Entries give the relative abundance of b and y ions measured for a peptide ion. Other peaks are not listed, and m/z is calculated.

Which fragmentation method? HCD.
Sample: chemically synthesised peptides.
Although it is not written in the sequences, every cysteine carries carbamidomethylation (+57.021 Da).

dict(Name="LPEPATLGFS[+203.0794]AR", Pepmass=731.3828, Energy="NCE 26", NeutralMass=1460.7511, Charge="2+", peaks=[(175.119, 4, "y1"), (211.144, 43, "b2"), (340.187, 100, "b3"), (437.239, 1, "b4"), (508.277, 5, "b5"), (561.793, 21, "y9++"), (609.324, 5, "b6"), (626.314, 5, "y10++"), (674.841, 41, "y11++"), (722.408, 12, "b7"), (926.498, 1, "b9"), (954.489, 5, "y7"), (1025.526, 3, "y8"), (1122.579, 80, "y9"), (1251.622, 22, "y10"), (1348.674, 1, "y11")])

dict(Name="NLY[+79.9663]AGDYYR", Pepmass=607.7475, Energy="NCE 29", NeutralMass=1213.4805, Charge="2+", peaks=[(175.119, 7, "y1"), (228.134, 26, "b2"), (338.182, 7, "y2"), (471.164, 14, "b3"), (501.246, 22, "y3"), (542.201, 4, "b4"), (550.726, 21, "y8++"), (599.223, 3, "b5"), (616.273, 6, "y4"), (673.294, 40, "y5"), (744.331, 74, "y6"), (987.361, 100, "y7"), (1100.445, 2, "y8")])

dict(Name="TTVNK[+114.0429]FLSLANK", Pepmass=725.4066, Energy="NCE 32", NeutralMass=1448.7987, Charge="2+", peaks=[(147.113, 18, "y1"), (203.103, 47, "b2"), (261.156, 56, "y2"), (302.171, 4, "b3"), (332.193, 50, "y3"), (416.214, 7, "b4"), (445.277, 28, "y4"), (517.803, 13, "y8++"), (532.309, 81, "y5"), (574.825, 20, "y9++"), (595.332, 1, "b10++"), (624.359, 21, "y10++"), (645.393, 55, "y6"), (658.352, 17, "b5"), (674.883, 7, "y11++"), (792.461, 100, "y7"), (805.420, 7, "b6"), (918.504, 7, "b7"), (1005.536, 4, "b8"), (1034.599, 39, "y8"), (1118.620, 3, "b9"), (1148.642, 60, "y9"), (1189.658, 3, "b10"), (1247.711, 21, "y10"), (1348.758, 2, "y11")])